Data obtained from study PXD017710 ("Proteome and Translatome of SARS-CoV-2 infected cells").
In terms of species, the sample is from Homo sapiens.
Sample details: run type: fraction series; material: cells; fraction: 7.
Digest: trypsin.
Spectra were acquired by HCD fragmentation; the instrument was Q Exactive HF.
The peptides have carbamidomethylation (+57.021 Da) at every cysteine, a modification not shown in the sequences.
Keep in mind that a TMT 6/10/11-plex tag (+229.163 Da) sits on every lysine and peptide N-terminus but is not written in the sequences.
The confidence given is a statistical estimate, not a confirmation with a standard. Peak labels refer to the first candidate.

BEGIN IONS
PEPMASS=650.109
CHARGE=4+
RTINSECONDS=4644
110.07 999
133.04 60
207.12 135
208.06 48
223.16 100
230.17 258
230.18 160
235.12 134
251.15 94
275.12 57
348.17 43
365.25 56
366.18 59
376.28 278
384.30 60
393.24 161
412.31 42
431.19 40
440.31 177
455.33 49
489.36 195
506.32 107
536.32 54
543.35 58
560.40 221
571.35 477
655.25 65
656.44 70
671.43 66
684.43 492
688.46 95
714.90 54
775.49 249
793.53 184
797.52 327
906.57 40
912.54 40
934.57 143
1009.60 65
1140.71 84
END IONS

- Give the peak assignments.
  376.28 is y(1) +K; 489.36 is y(2) +L; 560.40 is y(3) +A; 688.46 is y(4) +Q; 775.49 is y(5) +S; 912.54 is y(6) +H; 1009.60 is y(7) +P; 440.31 is b(2) +PL; 571.35 is b(3) +M; 684.43 is b(4) +I; 797.52 is b(5) +I; 934.57 is b(6) +H; 536.32 is b(7)++ +H; 714.90 is b(10)++ +LDE; 671.43 is y(4)-NH3; 412.31 is a(2); 543.35 is a(3); 656.44 is a(4); 207.12 is PH-CO internal; 223.16 is IH-CO internal; 235.12 is PH internal; 251.15 is IH internal; 275.12 is HH internal; 366.18 is HLD internal; 110.07 is immonium H; 133.04 is immonium C(cam); 230.17 is cleaved tag

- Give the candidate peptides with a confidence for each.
  PLMIIHHLDECPHSQALK [high, 99%]

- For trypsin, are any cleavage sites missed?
  It has none.

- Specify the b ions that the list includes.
  b2, b3, b4, b5, b6, b7 and b10.

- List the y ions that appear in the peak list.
  y1, y2, y3, y4, y5, y6 and y7.

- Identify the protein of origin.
  Anterior gradient protein 2 homolog (AGR2, O95994), residues 71 to 88.